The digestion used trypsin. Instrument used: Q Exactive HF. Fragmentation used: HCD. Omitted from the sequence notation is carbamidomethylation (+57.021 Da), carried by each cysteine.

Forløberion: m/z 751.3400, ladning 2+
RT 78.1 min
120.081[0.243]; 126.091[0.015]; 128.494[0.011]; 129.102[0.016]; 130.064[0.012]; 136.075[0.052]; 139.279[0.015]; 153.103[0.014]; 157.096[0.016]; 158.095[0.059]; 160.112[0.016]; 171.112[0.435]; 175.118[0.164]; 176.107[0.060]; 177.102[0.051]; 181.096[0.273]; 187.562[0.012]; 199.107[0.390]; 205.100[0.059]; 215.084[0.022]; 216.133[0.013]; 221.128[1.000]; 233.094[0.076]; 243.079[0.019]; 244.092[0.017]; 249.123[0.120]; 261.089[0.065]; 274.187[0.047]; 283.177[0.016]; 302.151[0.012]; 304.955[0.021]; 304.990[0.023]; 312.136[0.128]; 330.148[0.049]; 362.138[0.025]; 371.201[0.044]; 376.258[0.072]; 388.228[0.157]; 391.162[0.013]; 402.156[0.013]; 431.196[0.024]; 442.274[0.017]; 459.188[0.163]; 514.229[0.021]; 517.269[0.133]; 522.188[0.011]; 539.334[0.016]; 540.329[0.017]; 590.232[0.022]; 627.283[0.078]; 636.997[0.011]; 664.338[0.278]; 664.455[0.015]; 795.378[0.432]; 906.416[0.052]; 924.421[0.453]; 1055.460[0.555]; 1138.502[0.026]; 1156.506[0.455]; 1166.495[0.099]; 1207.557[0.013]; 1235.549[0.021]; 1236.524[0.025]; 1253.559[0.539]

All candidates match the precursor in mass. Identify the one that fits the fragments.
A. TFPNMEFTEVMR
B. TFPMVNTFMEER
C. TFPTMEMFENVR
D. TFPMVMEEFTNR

C fits best.

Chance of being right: 99%
Fragment ions: 120.081 immonium F | 171.112 int PT-CO | 175.118 y1 | 181.096 int PT-H2O | 199.107 int PT | 205.100 int TM-CO | 215.084 int TM-H2O | 221.128 a2 | 233.094 int TM | 243.079 int ME-H2O | 244.092 int EN | 249.123 b2 | 261.089 int ME | 274.187 y2 | 312.136 int PTM-H2O | 330.148 int PTM | 362.138 int TME | 371.201 y3-NH3 | 388.228 y3 | 391.162 int FEN | 459.188 int PTME | 517.269 y4 | 590.232 int PTMEM | 627.283 y10^2 | 664.338 y5 | 795.378 y6 | 906.416 y7-H2O | 924.421 y7 | 1055.460 y8 | 1138.502 y9-H2O | 1156.506 y9 | 1235.549 y10-H2O | 1236.524 y10-NH3 | 1253.559 y10